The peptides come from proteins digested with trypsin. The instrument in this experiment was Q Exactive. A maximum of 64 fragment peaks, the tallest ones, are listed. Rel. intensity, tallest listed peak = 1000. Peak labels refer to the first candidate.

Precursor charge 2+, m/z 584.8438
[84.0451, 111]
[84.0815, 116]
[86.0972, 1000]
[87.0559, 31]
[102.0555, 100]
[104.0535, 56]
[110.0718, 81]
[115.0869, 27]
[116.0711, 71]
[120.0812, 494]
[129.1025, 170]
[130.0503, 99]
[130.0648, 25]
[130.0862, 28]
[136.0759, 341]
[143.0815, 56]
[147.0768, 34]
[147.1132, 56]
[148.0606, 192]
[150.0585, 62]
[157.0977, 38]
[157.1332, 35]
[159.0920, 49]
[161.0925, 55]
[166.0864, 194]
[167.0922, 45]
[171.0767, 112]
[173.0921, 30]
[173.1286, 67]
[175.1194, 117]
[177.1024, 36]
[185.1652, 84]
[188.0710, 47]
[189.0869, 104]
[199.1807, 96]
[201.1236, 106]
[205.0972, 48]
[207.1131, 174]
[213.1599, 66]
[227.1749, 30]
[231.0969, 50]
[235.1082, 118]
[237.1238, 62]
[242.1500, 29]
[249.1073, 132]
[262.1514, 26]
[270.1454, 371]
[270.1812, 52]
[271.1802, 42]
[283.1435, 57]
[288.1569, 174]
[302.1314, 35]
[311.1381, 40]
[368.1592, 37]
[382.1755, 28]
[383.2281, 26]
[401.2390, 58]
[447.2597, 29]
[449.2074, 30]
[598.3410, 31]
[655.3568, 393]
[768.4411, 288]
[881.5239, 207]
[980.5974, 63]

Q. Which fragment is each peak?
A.
* 175.1194 = y1
* 598.3410 = y4
* 655.3568 = y5
* 768.4411 = y6
* 881.5239 = y7
* 980.5974 = y8
* 189.0869 = b2
* 288.1569 = b3
* 401.2390 = b4
* 271.1802 = y2-NH3
* 171.0767 = b2-H2O
* 270.1454 = b3-H2O
* 383.2281 = b4-H2O
* 161.0925 = a2
* 173.1286 = internal-TV-CO
* 177.1024 = internal-GF-CO
* 185.1652 = internal-VL-CO
* 199.1807 = internal-LI-CO
* 201.1236 = internal-TV
* 205.0972 = internal-GF
* 213.1599 = internal-VL
* 227.1749 = internal-LI
* 283.1435 = internal-FY-CO
* 311.1381 = internal-FY
* 368.1592 = internal-GFY
* 86.0972 = imm. L/I
* 120.0812 = imm. F
* 136.0759 = imm. Y

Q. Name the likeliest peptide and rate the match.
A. STVLIGFYLR 0.99

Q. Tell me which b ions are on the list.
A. b2, b3 and b4.

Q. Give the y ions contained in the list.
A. y1, y4, y5, y6, y7 and y8.